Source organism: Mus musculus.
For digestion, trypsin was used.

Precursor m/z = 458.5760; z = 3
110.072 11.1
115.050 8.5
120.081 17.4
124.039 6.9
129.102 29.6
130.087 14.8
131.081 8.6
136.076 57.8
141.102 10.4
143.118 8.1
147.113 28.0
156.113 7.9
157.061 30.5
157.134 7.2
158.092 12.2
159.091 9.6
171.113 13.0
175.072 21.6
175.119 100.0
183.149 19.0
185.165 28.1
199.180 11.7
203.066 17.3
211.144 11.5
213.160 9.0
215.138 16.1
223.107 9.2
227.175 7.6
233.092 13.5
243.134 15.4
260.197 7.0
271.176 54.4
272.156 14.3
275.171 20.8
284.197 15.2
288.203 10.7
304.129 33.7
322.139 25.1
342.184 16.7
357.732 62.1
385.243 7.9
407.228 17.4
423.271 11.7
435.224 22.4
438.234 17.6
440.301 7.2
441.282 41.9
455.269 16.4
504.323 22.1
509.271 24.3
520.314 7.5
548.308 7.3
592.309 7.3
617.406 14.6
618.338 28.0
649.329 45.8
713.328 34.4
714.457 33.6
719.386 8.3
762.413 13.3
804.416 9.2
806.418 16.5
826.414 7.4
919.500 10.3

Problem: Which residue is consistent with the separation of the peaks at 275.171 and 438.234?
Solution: The gap is 163.063, which matches tyrosine (Y), residue mass 163.063.

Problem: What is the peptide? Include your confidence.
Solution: YSALIIGM(ox)AYGAK
Assignment confidence: 99%

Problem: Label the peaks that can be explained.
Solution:
129.102	y1-H2O+
130.087	y1-NH3+
136.076	Y immonium
147.113	y1+
223.107	a2+
233.092	b2-H2O+
275.171	y3+
284.197	IIG internal
304.129	b3-H2O+
322.139	b3+
385.243	SALI internal
407.228	a4+
435.224	b4+
438.234	y4+
509.271	y5+
520.314	a5+
548.308	b5+
592.309	y6-CH4SO+
649.329	y7-CH4SO+
713.328	y7+
762.413	y8-CH4SO+
826.414	y8+

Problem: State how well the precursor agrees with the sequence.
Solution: Since the calculated m/z is 458.5760, the error works out to +0.1 ppm.

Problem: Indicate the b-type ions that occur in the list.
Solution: b3, b4 and b5.

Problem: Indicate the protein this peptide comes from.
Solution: ATP synthase F(0) complex subunit e, mitochondrial (Atp5me, Q06185), residues 16 to 28.